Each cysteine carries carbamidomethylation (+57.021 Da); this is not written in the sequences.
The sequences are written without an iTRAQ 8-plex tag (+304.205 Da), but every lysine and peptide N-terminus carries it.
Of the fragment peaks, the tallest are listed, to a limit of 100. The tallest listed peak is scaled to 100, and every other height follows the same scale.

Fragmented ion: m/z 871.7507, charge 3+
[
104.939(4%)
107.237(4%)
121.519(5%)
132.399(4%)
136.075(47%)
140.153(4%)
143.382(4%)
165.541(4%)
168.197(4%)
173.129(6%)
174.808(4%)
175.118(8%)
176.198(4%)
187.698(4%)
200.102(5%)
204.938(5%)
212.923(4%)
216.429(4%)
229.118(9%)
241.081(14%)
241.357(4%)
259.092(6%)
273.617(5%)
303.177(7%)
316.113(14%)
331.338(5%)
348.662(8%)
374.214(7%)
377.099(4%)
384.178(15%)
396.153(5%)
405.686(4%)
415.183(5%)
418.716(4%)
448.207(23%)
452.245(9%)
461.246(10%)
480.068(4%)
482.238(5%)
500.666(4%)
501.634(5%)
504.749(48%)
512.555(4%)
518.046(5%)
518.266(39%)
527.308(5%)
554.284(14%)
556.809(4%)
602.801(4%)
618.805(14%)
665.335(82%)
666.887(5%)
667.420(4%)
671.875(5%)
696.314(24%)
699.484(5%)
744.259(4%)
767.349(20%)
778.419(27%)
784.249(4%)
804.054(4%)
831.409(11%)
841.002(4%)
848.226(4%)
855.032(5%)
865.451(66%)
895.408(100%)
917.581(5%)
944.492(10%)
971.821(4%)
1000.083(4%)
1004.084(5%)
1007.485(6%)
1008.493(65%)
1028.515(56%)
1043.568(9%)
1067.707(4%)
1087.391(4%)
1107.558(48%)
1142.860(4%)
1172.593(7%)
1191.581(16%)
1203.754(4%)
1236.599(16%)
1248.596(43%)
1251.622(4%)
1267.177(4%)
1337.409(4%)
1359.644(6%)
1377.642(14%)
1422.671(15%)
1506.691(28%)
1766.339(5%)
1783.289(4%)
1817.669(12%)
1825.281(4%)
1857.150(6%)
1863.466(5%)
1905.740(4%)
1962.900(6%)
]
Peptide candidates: {"M[+15.9949]DEAQLVEEGYYSIFGSAGAR": "very high, 99%"}
Modifications: oxidation on M1; Formula: C107[13C]7H173N28[15N]O39S; Monoisotopic mass: 2612.2371 Da; Precursor error: -2.6 ppm; Matched intensity: 68%; Neutral mass: 2612.230 Da; Residues whose order the peaks leave open: D2-E3, G19-A20
Fragment ions: {"Imm-Y": 136.075, "y1": 175.118, "int. AQ": 200.102, "int. VE": 229.118, "int. EE-H2O": 241.081, "int. EE": 259.092, "y3": 303.177, "int. DEA": 316.113, "y4": 374.214, "int. VEEG": 415.183, "b1": 452.245, "y5": 461.246, "y6": 518.266, "y7": 665.335, "b3": 696.314, "b4": 767.349, "y8": 778.419, "b5-CH4SO": 831.409, "y9": 865.451, "b5": 895.408, "b6-CH4SO": 944.492, "b6": 1008.493, "y10": 1028.515, "b7-CH4SO": 1043.568, "b7": 1107.558, "b8-CH4SO": 1172.593, "y11": 1191.581, "b8": 1236.599, "y12": 1248.596, "y13-H2O": 1359.644, "y13": 1377.642, "b10": 1422.671, "y14": 1506.691}

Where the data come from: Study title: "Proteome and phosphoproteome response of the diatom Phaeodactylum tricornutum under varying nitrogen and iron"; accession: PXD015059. The sample is from Phaeodactylum tricornutum. Recorded for this sample: material: cells; fraction: fraction 4. Mass spectrometer used: LTQ Orbitrap Velos.